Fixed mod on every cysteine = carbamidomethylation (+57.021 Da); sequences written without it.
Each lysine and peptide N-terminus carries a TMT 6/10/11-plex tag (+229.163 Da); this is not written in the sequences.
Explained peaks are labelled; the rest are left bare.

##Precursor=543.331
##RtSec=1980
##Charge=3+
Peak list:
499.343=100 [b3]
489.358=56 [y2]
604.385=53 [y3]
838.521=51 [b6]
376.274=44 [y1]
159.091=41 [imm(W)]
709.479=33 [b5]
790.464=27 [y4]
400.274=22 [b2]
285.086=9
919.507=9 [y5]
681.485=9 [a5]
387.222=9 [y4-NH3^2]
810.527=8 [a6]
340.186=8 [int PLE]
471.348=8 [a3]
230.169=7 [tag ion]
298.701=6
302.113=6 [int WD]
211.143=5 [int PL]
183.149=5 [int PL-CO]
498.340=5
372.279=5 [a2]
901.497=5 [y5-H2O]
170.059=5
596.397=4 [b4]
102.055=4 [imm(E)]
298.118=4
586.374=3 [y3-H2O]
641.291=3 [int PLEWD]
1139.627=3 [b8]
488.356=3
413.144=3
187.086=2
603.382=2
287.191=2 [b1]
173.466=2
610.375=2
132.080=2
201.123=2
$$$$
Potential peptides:
  GIVPLEWDLK (0.99)
Molecular formula: C72[13C]8H128N14[15N]2O19; Monoisotopic mass: 1626.9751 Da; Explained intensity: 92%; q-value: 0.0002; Source protein: 2-nitropropane dioxygenase-like protein (CTHT_0066250, G0SGG5); Location: 290-299; Order not fixed by the main ion series: none

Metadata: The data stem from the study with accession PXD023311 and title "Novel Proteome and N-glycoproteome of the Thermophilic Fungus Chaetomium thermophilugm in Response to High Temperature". The specimen is from Thermochaetoides thermophila. The sample: strain: CGMCC 3.17990; material: mycelium; medium: CCM medium; time: 3 days growth; temperature: 30, 50 and 55 °C mixed in one TMT set; fraction: 10. Peptides were generated by digestion with trypsin. Instrument used: Q Exactive Plus. Fragmentation used: HCD.